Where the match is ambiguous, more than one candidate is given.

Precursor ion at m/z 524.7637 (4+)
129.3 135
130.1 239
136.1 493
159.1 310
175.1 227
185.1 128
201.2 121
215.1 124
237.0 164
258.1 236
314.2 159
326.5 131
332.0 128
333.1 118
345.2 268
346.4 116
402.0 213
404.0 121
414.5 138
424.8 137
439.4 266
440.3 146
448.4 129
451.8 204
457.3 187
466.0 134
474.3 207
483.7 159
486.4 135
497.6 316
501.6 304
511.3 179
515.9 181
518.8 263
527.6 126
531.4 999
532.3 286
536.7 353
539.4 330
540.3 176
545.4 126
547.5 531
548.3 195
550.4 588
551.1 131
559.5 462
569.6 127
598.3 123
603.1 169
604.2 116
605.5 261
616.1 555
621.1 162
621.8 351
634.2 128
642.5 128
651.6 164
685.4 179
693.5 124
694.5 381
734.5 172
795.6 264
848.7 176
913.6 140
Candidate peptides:
- EQHAAHGLSWLATYGEAVR 0.99
Chemical formula: C93H138N28O28
Monoisotopic mass: 2095.0235 Da
Error: +1.0 ppm
Bonds covered: 9 of 18
Neutral mass: 2095.026 Da
Assigned peaks: 531.4 [y5], 550.4 [b10-H2O²⁺], 616.1 [b11²⁺], 136.1 [immonium Y], 559.5 [b10²⁺], 694.5 [y6], 159.1 [immonium W], 532.3 [y5+i], 345.2 [y3], 795.6 [y7], 258.1 [b2], 175.1 [y1], 474.3 [y4], 457.3 [y4-NH3 or b9-H2O²⁺], 651.6 [b12²⁺], 642.5 [b12-H2O²⁺]

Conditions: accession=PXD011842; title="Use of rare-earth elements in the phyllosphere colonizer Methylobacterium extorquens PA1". Derived from Methylorubrum extorquens PA1. The peptides come from proteins digested with trypsin. MS2 spectra: HCD, acquired on Orbitrap Fusion. Low-resolution MS/MS; allow 0.5 m/z on fragment masses.